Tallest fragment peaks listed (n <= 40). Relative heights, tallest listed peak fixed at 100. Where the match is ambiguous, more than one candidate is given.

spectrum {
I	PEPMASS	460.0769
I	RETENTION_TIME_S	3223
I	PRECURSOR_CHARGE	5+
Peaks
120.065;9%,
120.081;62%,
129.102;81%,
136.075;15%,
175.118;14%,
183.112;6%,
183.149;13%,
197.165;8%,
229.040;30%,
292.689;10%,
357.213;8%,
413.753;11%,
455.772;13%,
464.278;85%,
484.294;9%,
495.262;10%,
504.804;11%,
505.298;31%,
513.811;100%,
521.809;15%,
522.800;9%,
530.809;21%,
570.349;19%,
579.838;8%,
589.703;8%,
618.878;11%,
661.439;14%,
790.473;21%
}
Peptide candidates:
1. KILGNKATFSPIVTLEPRRR [0.90]
Error: -2.5 ppm
Intensity explained: 61%
Cleavages seen: 8 of 19
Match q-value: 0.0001
Species: Homo sapiens
Observed mass: 2295.348 Da
Peak assignments:
y_8^2: 513.81
y_7^2: 464.28
imm F: 120.08
y_8-17^2: 505.30
b_10^2: 530.81
y_9^2: 570.35
b_10-18^2: 521.81
y_1: 175.12
y_8-18^2: 504.80
y_10^2: 618.88
y_6^2: 413.75
y_4^2: 292.69
y_5^2: 357.21

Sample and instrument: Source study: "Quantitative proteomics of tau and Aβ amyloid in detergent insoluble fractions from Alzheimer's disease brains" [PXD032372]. The sample was prepared from Homo sapiens. The sample was digested using Lys-N. Run on Orbitrap Eclipse, fragmented with HCD.